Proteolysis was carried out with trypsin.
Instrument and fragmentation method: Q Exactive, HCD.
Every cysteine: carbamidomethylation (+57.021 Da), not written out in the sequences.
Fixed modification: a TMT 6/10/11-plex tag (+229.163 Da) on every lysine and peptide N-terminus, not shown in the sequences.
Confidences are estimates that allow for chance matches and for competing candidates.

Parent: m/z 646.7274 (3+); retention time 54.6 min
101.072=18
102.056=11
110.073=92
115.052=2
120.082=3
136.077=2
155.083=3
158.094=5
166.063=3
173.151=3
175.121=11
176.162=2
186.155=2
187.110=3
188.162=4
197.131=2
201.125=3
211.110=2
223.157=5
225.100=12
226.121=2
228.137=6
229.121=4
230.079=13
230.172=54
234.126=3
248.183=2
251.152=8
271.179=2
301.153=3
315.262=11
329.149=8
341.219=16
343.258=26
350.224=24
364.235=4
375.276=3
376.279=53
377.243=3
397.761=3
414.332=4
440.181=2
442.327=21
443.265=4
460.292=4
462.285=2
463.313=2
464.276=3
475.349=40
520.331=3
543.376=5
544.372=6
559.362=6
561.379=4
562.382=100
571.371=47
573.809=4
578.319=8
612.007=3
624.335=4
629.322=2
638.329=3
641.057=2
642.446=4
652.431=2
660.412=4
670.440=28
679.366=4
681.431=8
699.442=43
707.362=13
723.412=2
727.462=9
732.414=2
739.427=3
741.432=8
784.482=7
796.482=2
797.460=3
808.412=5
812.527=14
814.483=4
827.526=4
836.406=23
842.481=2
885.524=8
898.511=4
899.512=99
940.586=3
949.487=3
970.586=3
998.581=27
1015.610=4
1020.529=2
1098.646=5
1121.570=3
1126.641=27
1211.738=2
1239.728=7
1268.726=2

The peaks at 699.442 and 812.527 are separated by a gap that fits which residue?
Observed difference: 113.085. Matching residue: leucine or isoleucine (L/I). Residue mass: 113.084.

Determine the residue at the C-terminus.
K, lysine.

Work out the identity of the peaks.
y1 +K: 376.279
y2 +V: 475.349
y3 +S: 562.382
y4 +H: 699.442
y4^2+: 350.224
y5 +L: 812.527
y6 +Q: 940.586
y7^2+ +V: 520.331
y10 +GGD: 1268.726
b1 +L: 343.258
b2 +V: 442.327
b3 +E: 571.371
b4 +V: 670.440
b5 +G: 727.462
b6 +G: 784.482
b7 +D: 899.512
b8 +V: 998.581
b9 +Q: 1126.641
b10 +L: 1239.728
b12^2+ +HS: 732.414
y3-18: 544.372
y4-18: 681.431
y4-18^2+: 341.219
y5-18^2+: 397.761
y6-17^2+: 462.285
b4-18: 652.431
b12-18^2+: 723.412
a1: 315.262
a2: 414.332
a3: 543.376
a4: 642.446
a8: 970.586
a9: 1098.646
a10: 1211.738
internal-GG: 115.052
internal-SV: 187.110
internal-VE-28: 201.125
internal-VE-18: 211.110
internal-LH-28: 223.157
internal-HS: 225.100
internal-VQ: 228.137
internal-VE: 229.121
internal-GGD: 230.079
internal-LH: 251.152
internal-VGGD: 329.149
imm(Q): 101.072
imm(E): 102.056
imm(H): 110.073
cleaved tag: 230.172

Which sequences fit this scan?
- LVEVGGDVQLHSVK, 99%

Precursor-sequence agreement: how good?
The expected m/z is 646.7190, making the error +13.0 ppm.

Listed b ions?
b1, b2, b3, b4, b5, b6, b7, b8, b9, b10 and b12.